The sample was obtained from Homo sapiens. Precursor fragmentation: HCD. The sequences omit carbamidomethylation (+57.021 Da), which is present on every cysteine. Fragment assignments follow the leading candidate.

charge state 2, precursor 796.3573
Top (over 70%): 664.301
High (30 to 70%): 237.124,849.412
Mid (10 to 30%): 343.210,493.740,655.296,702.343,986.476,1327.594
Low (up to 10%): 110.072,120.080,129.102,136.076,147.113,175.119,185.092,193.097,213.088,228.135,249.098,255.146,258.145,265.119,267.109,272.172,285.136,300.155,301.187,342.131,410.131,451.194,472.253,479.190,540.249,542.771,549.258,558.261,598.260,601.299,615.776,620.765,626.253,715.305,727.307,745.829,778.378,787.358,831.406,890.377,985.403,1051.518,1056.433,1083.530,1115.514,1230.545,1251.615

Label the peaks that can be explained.
110.072: Imm-H; 120.080: Imm-F; 136.076: Imm-Y; 175.119: y1; 185.092: internal PD-CO; 213.088: internal PD; 237.124: a2; 249.098: internal EH-H2O; 255.146: y2-NH3; 265.119: b2; 267.109: internal EH; 272.172: y2; 285.136: internal HF; 342.131: internal PDE; 343.210: y3; 472.253: y4; 479.190: internal PDEH; 493.740: y8^2; 549.258: y9-H2O^2; 558.261: y9^2; 601.299: y5; 615.776: y10^2; 655.296: y11-H2O^2; 664.301: y11^2; 702.343: y6; 727.307: internal PDEHFT; 745.829: y12^2; 787.358: precursor-H2O^2; 831.406: y7-H2O; 849.412: y7; 890.377: b7; 986.476: y8; 1115.514: y9; 1230.545: y10; 1327.594: y11

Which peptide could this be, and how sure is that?
TYPDEHFTEEAPR [near certain]

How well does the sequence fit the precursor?
The computed m/z is 796.3548; the error is therefore +3.1 ppm.

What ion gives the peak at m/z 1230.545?
m/z 1230.545 = y10; the last 10 residues (DEHFTEEAPR), charge 1+.

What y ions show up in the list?
y1, y2, y3, y4, y5, y6, y7, y8, y9, y10, y11 and y12.